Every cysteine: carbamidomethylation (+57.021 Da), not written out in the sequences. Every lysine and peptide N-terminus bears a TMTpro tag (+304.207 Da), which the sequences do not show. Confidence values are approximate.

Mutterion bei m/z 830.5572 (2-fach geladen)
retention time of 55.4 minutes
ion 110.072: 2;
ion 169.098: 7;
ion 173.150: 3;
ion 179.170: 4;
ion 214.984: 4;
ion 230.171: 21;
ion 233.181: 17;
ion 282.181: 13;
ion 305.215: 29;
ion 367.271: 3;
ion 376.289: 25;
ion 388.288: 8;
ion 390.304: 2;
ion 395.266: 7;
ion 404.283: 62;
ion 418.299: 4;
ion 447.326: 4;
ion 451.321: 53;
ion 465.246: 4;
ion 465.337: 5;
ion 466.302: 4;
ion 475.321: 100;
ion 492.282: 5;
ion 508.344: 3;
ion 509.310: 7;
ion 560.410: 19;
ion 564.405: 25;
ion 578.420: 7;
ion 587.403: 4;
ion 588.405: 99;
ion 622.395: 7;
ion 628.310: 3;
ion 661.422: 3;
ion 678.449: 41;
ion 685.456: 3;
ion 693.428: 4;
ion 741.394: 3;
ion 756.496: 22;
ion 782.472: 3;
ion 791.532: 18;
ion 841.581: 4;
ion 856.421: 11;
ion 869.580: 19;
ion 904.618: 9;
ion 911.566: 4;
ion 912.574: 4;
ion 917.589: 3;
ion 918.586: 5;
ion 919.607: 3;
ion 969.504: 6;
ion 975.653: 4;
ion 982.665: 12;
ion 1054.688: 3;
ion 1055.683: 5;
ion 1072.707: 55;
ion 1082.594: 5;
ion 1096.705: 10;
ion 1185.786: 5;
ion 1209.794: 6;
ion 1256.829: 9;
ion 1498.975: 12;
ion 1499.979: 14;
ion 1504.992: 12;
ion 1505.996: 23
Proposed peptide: VALPALINIK 0.99
Modifications: only the fixed ones | Chemical formula: C66[13C]14H140N14[15N]4O18 | Share of listed intensity explained: 76% | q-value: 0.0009 | Organism: Homo sapiens | Observed mass: 1659.100 Da
Ion assignments:
- internal PA, 169.098
- internal ALP, 282.181
- whole tag, 305.215
- a1, 376.289
- internal LPAL, 395.266
- b1, 404.283
- a2, 447.326
- y1, 451.321
- b2, 475.321
- internal PALIN, 509.310
- a3, 560.410
- y2, 564.405
- b3, 588.405
- internal PALINI, 622.395
- y3-NH3, 661.422
- y3, 678.449
- b4, 685.456
- b5, 756.496
- y4, 791.532
- a6, 841.581
- b6, 869.580
- y5, 904.618
- y6, 975.653
- b7, 982.665
- y7-NH3, 1055.683
- y7, 1072.707
- b8, 1096.705
- y8, 1185.786
- b9, 1209.794
- y9, 1256.829

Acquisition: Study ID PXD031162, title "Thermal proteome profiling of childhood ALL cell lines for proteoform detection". Organism of origin: Homo sapiens. Proteolysis: trypsin. Fragmentation by HCD; spectra measured on Q Exactive HF.